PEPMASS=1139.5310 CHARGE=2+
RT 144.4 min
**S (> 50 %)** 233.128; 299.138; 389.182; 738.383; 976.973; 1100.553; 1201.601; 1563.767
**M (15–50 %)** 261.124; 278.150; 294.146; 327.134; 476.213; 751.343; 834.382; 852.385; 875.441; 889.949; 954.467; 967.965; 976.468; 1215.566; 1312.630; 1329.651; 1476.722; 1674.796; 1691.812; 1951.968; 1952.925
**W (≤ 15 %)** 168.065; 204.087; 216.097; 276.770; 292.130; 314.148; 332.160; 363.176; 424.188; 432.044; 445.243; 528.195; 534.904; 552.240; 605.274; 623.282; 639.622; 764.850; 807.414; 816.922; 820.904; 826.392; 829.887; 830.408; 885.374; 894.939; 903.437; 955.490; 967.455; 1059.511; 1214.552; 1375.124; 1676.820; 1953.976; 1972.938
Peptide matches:
  YYPYQSFQTPQHPSFLFQ | 0.99
Modified residues: none
Elemental formula: C111H144N24O29
Calculated monoisotopic mass: 2277.0531 Da
Cleavages seen: 11 of 17
Protein match: Galectin-3-binding protein (LGALS3BP, Q08380)
Position in protein: 455-472
Protein's organism: Homo sapiens
Observed mass: 2277.047 Da
Residues the ladder does not order: P10-Q11, P13-L16, F17-Q18
Annotation:
1100.553: y9
389.182: int PYQ
976.973: y16^2 M+1
233.128: int YP-CO
1201.601: y10
1563.767: y13
299.138: a2
738.383: y6
976.468: y16^2
261.124: int YP
1476.722: y12
294.146: y2
967.965: y16-NH3^2
476.213: int PYQS
875.441: y7
751.343: int PYQSFQ
1312.630: y11-NH3
1691.812: y14
1329.651: y11
1674.796: y14-NH3
327.134: b2
363.176: int PQH
623.282: int PYQSF
424.188: b3
332.160: int PSF
967.455: y16-H2O^2
314.148: int PSF-H2O
445.243: int PSFL
292.130: int YQ
216.097: int QS

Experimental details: The material is from Homo sapiens. The sample: strain: OVCAR433; material: exosomes from cell culture; health: epithelial ovarian cancer; method: Q Exactive LC-MS/MS. Fragmentation by HCD.